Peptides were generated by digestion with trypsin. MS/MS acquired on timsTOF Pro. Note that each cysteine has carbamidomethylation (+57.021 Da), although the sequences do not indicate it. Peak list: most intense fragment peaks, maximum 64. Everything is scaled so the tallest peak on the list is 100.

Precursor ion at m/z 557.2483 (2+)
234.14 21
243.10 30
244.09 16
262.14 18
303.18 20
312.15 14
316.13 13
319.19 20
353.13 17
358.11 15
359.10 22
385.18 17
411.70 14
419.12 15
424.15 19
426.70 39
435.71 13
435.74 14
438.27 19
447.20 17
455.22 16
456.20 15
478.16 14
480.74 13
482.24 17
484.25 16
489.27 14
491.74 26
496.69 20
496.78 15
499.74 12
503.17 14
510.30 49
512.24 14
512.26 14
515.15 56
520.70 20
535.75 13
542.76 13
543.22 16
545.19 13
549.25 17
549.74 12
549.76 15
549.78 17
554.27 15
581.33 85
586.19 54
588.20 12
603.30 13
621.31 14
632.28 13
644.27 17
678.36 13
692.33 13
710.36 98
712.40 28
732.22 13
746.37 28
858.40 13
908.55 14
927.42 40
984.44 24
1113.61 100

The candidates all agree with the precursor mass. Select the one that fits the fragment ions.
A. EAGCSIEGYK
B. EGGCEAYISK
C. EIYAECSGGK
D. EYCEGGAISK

Best fit: B

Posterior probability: 0.99
Interpreted peaks: 234.14 -> y2, 244.09 -> b3, 426.70 -> y7-H2O++, 435.71 -> y7++, 455.22 -> y8-H2O++, 510.30 -> y4, 515.15 -> b5-H2O, 581.33 -> y5, 586.19 -> b6-H2O, 710.36 -> y6, 927.42 -> y8, 984.44 -> y9